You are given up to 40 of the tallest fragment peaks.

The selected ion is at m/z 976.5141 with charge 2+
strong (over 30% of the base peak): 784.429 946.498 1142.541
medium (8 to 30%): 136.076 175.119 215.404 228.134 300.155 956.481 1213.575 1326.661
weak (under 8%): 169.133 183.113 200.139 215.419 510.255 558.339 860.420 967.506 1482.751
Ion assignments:
175.119	y1 +R
558.339	y6
784.429	y8 +PE
956.481	y10 +GD
1142.541	y12 +GE
1213.575	y13 +A
1326.661	y14 +L
1482.751	y16 +GV
228.134	b2 +QV
510.255	b5-NH3
200.139	a2
967.506	prec-H2O²⁺
300.155	int LEG
Assignment: QVLEGVLAGEGDPEAVAAAR - probable
Elemental formula: C83H138N24O30
Monoisotopic mass: 1951.0011 Da
Matched intensity: 63%
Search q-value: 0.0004
Residues whose order the peaks leave open: Q1-V2, L3-E4, G5-V6, G9-E10, G11-D12, P13-E14, A15-A19

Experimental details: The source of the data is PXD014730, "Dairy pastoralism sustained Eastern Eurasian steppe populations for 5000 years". Experimental condition: organism: Homo sapiens (ancient); material: dental calculus; extract: demineralized, SP3 protein extraction. The protease here was trypsin. The mass spectrometer was Q Exactive.